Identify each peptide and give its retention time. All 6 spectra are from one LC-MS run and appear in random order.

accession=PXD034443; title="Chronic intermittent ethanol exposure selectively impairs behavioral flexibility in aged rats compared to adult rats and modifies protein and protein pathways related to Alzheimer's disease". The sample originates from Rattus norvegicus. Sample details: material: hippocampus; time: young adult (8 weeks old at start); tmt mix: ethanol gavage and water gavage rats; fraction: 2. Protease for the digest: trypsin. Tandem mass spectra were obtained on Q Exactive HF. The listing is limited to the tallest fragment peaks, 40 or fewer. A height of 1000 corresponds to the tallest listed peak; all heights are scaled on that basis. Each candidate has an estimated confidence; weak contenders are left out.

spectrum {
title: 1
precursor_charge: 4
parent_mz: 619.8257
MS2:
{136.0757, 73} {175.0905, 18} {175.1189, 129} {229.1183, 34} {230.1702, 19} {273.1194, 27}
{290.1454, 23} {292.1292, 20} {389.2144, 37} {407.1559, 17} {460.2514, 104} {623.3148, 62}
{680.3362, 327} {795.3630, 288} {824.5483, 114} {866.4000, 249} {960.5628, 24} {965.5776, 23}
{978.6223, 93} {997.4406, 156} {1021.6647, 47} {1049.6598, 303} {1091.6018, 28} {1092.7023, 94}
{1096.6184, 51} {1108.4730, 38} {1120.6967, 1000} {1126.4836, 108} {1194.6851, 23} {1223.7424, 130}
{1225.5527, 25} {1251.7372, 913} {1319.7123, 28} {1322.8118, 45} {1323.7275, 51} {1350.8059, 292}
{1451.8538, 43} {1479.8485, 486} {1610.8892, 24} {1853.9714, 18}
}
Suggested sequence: (tmtpro)-SK(tmtpro)PGAAMVEMADGYAVDR
How sure: 99%
Assignments: 136.0757 is imm(Y), 175.1189 is y1, 229.1183 is int(VE), 273.1194 is y2-NH3, 290.1454 is y2, 292.1292 is int(GYA), 389.2144 is y3, 407.1559 is int(ADGY), 460.2514 is y4, 623.3148 is y5, 680.3362 is y6, 795.3630 is y7, 824.5483 is b2, 866.4000 is y8, 978.6223 is b4, 997.4406 is y9, 1021.6647 is a5, 1049.6598 is b5, 1092.7023 is a6, 1108.4730 is y10-H2O, 1120.6967 is b6, 1126.4836 is y10, 1223.7424 is a7, 1225.5527 is y11, 1251.7372 is b7, 1322.8118 is a8, 1350.8059 is b8, 1451.8538 is a9, 1479.8485 is b9, 1610.8892 is b10, 1853.9714 is b13
RT: 73.0 min

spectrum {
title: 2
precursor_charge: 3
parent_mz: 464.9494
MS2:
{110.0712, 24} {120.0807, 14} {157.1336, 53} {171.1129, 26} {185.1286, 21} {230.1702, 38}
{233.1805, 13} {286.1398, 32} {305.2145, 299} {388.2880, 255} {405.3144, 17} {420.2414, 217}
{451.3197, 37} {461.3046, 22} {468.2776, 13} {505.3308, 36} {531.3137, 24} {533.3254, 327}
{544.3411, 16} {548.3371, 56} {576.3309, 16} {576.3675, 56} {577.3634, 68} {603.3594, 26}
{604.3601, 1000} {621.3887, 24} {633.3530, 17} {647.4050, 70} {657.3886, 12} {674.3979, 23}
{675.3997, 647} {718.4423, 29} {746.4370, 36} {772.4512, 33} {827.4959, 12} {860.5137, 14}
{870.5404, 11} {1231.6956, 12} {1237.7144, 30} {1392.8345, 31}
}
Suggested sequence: (tmtpro)-DLPSPQK(tmtpro)
How sure: 85%
Assignments: 305.2145 is tag ion, 420.2414 is b1, 451.3197 is y1, 505.3308 is a2, 533.3254 is b2, 746.4370 is y4-NH3, 860.5137 is y5, 1392.8345 is prec
RT: 70.7 min

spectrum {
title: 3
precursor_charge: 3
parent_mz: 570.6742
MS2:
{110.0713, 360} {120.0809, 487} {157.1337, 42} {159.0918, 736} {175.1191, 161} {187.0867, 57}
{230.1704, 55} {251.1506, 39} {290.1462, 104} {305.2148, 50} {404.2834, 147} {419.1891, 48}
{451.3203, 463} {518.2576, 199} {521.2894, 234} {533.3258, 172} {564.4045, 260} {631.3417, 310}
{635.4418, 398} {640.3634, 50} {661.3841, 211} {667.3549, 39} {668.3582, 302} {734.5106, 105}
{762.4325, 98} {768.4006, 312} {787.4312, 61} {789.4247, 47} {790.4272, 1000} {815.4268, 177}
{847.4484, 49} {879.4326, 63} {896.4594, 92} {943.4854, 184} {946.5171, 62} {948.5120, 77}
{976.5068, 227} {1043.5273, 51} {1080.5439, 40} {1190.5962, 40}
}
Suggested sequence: (tmtpro)-VEQEWVAIK(tmtpro)
How sure: 99%
Assignments: 159.0918 is imm(W), 305.2148 is tag ion, 404.2834 is b1, 451.3203 is y1, 533.3258 is b2, 564.4045 is y2, 635.4418 is y3, 661.3841 is b3, 734.5106 is y4, 762.4325 is a4, 790.4272 is b4, 948.5120 is a5, 976.5068 is b5
Likely interfering peptide: (tmtpro)-TDFFQHLVEDR/3 at m/z 570.96, with 175.1191 is y1, 290.1462 is y2, 419.1891 is y3, 518.2576 is y4, 521.2894 is b2, 631.3417 is y5, 668.3582 is b3, 768.4006 is y6, 815.4268 is b4, 896.4594 is y7, 943.4854 is b5, 1043.5273 is y8, 1080.5439 is b6, 1190.5962 is y9
RT: 83.9 min

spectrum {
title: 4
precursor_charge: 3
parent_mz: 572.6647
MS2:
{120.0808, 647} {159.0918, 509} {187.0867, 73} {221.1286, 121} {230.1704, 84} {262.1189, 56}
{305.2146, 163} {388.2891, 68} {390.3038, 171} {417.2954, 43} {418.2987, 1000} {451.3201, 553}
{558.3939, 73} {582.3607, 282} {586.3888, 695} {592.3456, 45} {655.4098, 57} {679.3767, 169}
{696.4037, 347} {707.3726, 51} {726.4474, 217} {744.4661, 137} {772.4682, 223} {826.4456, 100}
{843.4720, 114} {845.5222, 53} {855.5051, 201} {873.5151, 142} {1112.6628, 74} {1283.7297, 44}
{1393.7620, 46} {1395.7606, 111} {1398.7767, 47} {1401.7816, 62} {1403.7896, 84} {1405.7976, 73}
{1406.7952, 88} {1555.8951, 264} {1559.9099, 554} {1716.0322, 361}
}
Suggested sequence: (tmtpro)-IPAWTFNMK(tmtpro)
How sure: 99%
Assignments: 120.0808 is imm(F), 159.0918 is imm(W), 262.1189 is int(FN), 305.2146 is tag ion, 390.3038 is a1, 418.2987 is b1, 451.3201 is y1, 558.3939 is a3, 582.3607 is y2, 586.3888 is b3, 679.3767 is y3-NH3, 696.4037 is y3, 772.4682 is b4, 826.4456 is y4-NH3, 843.4720 is y4, 845.5222 is a5, 855.5051 is b5-H2O, 873.5151 is b5
RT: 96.3 min

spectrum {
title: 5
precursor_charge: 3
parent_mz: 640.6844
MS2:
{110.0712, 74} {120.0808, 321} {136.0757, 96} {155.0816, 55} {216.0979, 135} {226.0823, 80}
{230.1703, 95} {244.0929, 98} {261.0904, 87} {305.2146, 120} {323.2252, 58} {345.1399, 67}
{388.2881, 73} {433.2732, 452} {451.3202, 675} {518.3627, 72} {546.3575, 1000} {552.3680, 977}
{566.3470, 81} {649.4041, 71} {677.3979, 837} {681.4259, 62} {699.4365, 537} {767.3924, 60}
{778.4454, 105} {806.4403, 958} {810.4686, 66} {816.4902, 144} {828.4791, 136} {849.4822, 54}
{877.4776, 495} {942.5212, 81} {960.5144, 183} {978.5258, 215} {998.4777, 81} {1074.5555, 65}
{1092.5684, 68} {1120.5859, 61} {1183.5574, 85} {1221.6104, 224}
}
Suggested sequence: (tmtpro)-QLMEATNEFTK(tmtpro)
How sure: 99%
Assignments: 120.0808 is imm(F), 216.0979 is int(TN), 226.0823 is int(NE-H2O), 244.0929 is int(NE), 261.0904 is int(ME), 305.2146 is tag ion, 345.1399 is int(TNE), 433.2732 is b1, 451.3202 is y1, 518.3627 is a2, 546.3575 is b2, 552.3680 is y2, 649.4041 is a3, 677.3979 is b3, 681.4259 is y3-H2O, 699.4365 is y3, 778.4454 is a4, 806.4403 is b4, 810.4686 is y4-H2O, 828.4791 is y4, 849.4822 is a5, 877.4776 is b5, 942.5212 is y5, 960.5144 is b6-H2O, 978.5258 is b6, 1074.5555 is b7-H2O, 1092.5684 is b7, 1221.6104 is b8
RT: 78.4 min

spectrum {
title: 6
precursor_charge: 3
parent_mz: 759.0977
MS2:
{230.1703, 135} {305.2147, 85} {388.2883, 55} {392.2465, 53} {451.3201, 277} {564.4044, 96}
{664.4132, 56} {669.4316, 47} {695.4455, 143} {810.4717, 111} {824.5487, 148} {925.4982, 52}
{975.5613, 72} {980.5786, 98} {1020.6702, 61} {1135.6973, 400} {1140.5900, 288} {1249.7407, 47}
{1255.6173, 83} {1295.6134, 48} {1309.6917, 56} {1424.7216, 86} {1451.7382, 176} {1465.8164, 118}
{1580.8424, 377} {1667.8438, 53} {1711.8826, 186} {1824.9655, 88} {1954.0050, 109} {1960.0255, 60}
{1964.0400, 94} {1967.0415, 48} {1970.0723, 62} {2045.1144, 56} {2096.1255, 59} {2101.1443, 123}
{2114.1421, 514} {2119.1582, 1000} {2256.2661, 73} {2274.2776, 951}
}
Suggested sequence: (tmtpro)-SK(tmtpro)PVDGGTDDMIK(tmtpro)
How sure: 99%
Assignments: 305.2147 is tag ion, 392.2465 is b1, 451.3201 is y1, 564.4044 is y2, 695.4455 is y3, 810.4717 is y4, 824.5487 is b2, 925.4982 is y5, 1020.6702 is b4, 1135.6973 is b5, 1140.5900 is y8, 1249.7407 is b7, 1255.6173 is y9, 1451.7382 is y11, 1465.8164 is b9, 1580.8424 is b10, 1711.8826 is b11, 1824.9655 is b12
RT: 57.5 min